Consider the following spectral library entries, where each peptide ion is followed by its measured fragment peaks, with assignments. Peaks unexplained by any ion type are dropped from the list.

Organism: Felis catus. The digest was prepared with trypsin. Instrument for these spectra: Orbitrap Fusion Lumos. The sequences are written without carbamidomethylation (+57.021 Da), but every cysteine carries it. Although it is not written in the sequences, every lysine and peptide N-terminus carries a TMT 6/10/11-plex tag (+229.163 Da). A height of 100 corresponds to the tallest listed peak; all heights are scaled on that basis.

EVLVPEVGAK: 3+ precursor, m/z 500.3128
199.107 <22> [int(PE-28)]
227.102 <48> [int(PE)]
230.169 <50> [cleaved tag]
376.275 <55> [y1]
415.250 <25> [y6^2]
447.312 <22> [y2]
458.280 <42> [b2]
504.333 <100> [y3]
543.368 <11> [a3]
571.363 <97> [b3]
603.400 <57> [y4]
670.431 <100> [b4]
732.443 <17> [y5]
829.497 <17> [y6]
896.525 <36> [b6]
Confidence: confident, 98%